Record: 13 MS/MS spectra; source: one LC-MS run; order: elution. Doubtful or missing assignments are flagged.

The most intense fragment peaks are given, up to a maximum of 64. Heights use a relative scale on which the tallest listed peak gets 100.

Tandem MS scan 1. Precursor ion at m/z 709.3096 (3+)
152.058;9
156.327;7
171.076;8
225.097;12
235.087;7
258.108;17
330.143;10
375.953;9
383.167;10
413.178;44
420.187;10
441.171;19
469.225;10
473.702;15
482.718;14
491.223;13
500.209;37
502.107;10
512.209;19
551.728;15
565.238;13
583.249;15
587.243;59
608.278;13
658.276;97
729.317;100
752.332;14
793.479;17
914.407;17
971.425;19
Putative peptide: no peptide assigned
Neutral mass: 2124.907 Da

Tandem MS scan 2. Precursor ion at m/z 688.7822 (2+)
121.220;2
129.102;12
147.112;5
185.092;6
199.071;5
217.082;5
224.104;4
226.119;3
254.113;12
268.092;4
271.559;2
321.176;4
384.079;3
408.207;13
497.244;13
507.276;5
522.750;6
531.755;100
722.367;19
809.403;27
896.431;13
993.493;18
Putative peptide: DTS(ph)PSSGSAVSSSK 98%
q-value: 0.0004
Protein: Periphilin-1 (PPHLN1, Q8NEY8)
Neutral mass: 1375.550 Da
Fragment ions: [(531.755, "y12-H3PO4²⁺"), (809.403, "y9"), (722.367, "y8"), (408.207, "y4"), (896.431, "y10"), (497.244, "y11²⁺"), (129.102, "y1-H2O"), (185.092, "PS internal"), (199.071, "b2-H2O"), (507.276, "y5"), (217.082, "b2"), (147.112, "y1"), (321.176, "y3"), (384.079, "b3")]

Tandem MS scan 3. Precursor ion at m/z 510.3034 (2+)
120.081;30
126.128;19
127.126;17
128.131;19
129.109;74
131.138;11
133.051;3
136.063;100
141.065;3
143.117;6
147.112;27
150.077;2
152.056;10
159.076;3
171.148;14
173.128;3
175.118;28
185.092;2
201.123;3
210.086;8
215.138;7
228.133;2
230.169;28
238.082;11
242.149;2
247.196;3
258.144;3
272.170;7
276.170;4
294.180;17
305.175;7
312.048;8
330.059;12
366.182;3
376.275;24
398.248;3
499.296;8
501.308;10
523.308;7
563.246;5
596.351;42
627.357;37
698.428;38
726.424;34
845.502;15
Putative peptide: RLQTQVFK 75%
Neutral mass: 1018.592 Da
Fragment ions: [(698.428, "a6"), (627.357, "b5"), (726.424, "b6"), (120.081, "F immonium"), (147.112, "y1"), (294.180, "y2"), (499.296, "b4"), (305.175, "b5-H2O²⁺"), (276.170, "y2-H2O"), (398.248, "b3")]

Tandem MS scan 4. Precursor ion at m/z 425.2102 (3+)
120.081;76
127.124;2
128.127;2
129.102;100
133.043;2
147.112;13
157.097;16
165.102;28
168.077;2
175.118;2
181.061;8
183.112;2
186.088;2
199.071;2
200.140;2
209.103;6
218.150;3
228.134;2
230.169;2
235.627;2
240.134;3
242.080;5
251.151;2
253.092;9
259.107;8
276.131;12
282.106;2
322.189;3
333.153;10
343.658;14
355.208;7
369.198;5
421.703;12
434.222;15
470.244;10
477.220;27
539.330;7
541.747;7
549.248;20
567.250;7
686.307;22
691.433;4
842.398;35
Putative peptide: no confident match
Neutral mass: 1272.609 Da

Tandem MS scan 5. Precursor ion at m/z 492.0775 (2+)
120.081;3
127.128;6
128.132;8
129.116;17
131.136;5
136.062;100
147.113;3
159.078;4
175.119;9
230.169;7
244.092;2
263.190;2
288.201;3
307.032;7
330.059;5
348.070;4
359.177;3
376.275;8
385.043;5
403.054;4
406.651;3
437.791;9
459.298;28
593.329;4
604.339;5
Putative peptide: unassigned
Neutral mass: 982.140 Da

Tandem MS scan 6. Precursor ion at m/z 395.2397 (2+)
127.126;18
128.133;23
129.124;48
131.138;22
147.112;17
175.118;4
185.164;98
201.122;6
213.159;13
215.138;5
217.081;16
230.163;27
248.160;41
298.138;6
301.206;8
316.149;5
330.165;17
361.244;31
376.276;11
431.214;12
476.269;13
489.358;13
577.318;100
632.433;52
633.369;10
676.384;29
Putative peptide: LVTDLTK 98%
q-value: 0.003
Neutral mass: 788.465 Da
Fragment ions: [(577.318, "y5"), (185.164, "a2"), (248.160, "y2"), (361.244, "y3"), (676.384, "y6"), (330.165, "TDL internal"), (147.112, "y1"), (217.081, "TD internal"), (213.159, "b2"), (476.269, "y4"), (431.214, "TDLT internal"), (298.138, "VTD-H2O internal"), (201.122, "VT internal"), (316.149, "VTD internal"), (215.138, "LT internal")]

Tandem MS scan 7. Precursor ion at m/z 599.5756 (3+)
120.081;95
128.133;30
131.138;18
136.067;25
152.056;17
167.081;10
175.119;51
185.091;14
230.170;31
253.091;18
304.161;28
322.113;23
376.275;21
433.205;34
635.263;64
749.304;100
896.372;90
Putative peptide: DHS(ph)PTPSVFNSDEER 85%; or DHSPT(ph)PSVFNSDEER 10%
Same sequence; the site is what is uncertain.
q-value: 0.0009
Protein: Pre-mRNA 3'-end-processing factor FIP1 (FIP1L1, Q6UN15)
Neutral mass: 1795.705 Da
Fragment ions (top candidate): [(749.304, "y6"), (120.081, "F immonium"), (896.372, "y7"), (635.263, "y5"), (175.119, "y1"), (433.205, "y3"), (304.161, "y2"), (322.113, "b3-H3PO4"), (253.091, "b2"), (185.091, "PS internal"), (167.081, "PS-H2O internal")]

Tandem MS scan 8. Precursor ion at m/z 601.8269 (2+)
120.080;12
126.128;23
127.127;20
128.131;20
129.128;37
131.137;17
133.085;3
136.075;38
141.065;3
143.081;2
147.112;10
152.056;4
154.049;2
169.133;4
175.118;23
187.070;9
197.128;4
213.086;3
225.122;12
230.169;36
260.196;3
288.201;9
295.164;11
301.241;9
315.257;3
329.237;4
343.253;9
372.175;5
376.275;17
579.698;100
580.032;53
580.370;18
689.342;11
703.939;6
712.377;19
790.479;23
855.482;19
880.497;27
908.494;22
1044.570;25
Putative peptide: none found
Neutral mass: 1201.639 Da

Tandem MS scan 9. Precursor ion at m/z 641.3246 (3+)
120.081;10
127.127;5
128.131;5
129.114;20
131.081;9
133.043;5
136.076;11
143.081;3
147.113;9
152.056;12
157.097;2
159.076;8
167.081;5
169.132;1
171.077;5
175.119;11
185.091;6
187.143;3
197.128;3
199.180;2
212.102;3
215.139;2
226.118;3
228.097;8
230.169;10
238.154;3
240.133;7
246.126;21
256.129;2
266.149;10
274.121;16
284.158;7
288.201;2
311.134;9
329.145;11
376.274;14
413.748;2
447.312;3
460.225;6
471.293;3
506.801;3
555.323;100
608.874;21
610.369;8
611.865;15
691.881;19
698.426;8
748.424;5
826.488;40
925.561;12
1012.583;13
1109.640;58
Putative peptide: SAS(ph)TLC(cam)LPSVGAARPQVK 75%; or SAST(ph)LC(cam)LPSVGAARPQVK 15%; or S(ph)ASTLC(cam)LPSVGAARPQVK 5%
Same sequence; the site is what is uncertain.
Neutral mass: 1920.952 Da
Fragment ions (top candidate): [(555.323, "y11²⁺"), (1109.640, "y11"), (826.488, "y8"), (246.126, "LC(cam)-CO internal"), (129.114, "R immonium"), (691.881, "y13²⁺"), (274.121, "LC(cam) internal"), (611.865, "y12²⁺"), (1012.583, "y10"), (925.561, "y9"), (329.145, "b4-H3PO4"), (266.149, "PSV-H2O internal"), (131.081, "a2"), (147.113, "y1"), (698.426, "y6"), (159.076, "b2"), (610.369, "y5-NH3"), (228.097, "b3-H3PO4"), (284.158, "PSV internal"), (185.091, "PS internal"), (133.043, "C(cam) immonium"), (748.424, "y14²⁺"), (167.081, "PS-H2O internal"), (471.293, "y4"), (506.801, "y10²⁺"), (197.128, "TL-H2O internal"), (187.143, "TL-CO internal"), (226.118, "PQ internal"), (143.081, "AA internal"), (413.748, "y8²⁺"), (157.097, "VG internal"), (215.139, "TL internal")]

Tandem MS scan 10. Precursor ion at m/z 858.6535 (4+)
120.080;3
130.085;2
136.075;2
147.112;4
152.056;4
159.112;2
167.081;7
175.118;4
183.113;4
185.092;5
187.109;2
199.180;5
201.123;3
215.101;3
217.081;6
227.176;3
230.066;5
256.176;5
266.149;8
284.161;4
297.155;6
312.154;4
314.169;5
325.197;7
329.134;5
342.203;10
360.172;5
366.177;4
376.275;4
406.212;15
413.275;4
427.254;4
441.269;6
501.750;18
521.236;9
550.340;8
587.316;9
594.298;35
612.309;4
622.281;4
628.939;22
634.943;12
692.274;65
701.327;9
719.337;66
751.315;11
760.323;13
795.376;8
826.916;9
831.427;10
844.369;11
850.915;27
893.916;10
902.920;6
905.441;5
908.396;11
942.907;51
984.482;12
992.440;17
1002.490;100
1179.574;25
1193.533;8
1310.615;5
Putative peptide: no reliable match
Neutral mass: 3430.585 Da

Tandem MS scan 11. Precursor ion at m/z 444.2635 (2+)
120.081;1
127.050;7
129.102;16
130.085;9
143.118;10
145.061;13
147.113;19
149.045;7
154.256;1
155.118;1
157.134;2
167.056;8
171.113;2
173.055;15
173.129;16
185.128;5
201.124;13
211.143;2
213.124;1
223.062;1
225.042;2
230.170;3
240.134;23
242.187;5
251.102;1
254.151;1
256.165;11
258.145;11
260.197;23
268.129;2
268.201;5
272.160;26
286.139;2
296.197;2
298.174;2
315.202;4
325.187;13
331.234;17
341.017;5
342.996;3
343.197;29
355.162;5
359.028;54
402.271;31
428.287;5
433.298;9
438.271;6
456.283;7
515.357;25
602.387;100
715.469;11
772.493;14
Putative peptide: GITALDGLK 80%
Neutral mass: 886.512 Da
Fragment ions: [(343.197, "b4"), (272.160, "b3"), (260.197, "y2"), (147.113, "y1"), (129.102, "y1-H2O"), (325.187, "b4-H2O"), (143.118, "a2"), (130.085, "y1-NH3"), (456.283, "b5"), (438.271, "b5-H2O"), (428.287, "a5"), (242.187, "y2-H2O"), (315.202, "a4"), (171.113, "b2"), (286.139, "LDG internal"), (254.151, "b3-H2O")]

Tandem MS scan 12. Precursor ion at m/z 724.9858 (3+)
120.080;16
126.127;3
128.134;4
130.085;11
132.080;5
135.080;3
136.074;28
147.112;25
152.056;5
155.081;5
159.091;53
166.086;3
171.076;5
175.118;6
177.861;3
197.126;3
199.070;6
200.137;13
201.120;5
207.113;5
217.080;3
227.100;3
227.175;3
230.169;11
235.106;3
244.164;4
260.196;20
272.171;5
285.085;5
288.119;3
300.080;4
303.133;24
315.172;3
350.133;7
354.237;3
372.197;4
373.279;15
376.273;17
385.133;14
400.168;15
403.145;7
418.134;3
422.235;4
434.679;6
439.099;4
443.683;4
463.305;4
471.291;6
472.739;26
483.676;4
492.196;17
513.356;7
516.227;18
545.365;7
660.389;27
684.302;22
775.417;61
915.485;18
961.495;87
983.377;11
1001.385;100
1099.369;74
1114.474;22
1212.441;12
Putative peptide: RGTGQS(ph)DDSDIWDDTALIK 95%
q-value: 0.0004
Protein: Survival motor neuron protein (SMN1, Q16637)
Neutral mass: 2171.936 Da
Fragment ions: [(1001.385, "b10-H3PO4"), (961.495, "y8"), (1099.369, "b10"), (775.417, "y7"), (159.091, "W immonium"), (660.389, "y6"), (472.739, "y8-NH3²⁺"), (147.112, "y1"), (684.302, "b7-H3PO4"), (1114.474, "b11-H3PO4"), (260.196, "y2"), (400.168, "b8-H3PO4²⁺"), (373.279, "y3"), (1212.441, "b11"), (130.085, "y1-NH3"), (403.145, "DDTA internal"), (545.365, "y5"), (199.070, "DT-H2O internal"), (443.683, "b9-H3PO4²⁺"), (372.197, "b4"), (288.119, "DTA internal"), (227.175, "LI internal"), (315.172, "b3"), (217.080, "DT internal")]

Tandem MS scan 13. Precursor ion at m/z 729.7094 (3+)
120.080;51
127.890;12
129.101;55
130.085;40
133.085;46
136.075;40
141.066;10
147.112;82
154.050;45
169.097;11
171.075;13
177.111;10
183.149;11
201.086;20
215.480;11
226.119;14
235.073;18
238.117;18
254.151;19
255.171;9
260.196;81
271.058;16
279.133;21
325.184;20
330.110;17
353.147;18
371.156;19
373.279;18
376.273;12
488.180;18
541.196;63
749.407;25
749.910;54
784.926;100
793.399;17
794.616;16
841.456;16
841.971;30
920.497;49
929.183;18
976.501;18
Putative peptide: (ac)-ASM(ox)GTLAFDEYGRPFLIIK 90%
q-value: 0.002
Protein: T-complex protein 1 subunit epsilon (CCT5, P48643)
Neutral mass: 2186.106 Da
Fragment ions: [(784.926, "y13²⁺"), (147.112, "y1"), (260.196, "y2"), (129.101, "y1-H2O"), (120.080, "F immonium"), (920.497, "y16²⁺"), (136.075, "Y immonium"), (130.085, "y1-NH3"), (749.407, "y12²⁺"), (201.086, "b2"), (488.180, "b5-H2O"), (235.073, "SM(ox) internal"), (373.279, "y3"), (330.110, "b3-H2O"), (841.456, "y14²⁺")]

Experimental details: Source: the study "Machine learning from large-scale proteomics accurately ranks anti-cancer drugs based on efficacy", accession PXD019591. Sampled organism(s): Homo sapiens. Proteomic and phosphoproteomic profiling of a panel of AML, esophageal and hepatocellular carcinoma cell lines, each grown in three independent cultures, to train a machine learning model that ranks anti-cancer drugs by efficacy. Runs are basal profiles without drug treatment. The sample: material: cancer cell line. Digestion of the proteins employed trypsin. Instrument of acquisition: Q Exactive Plus.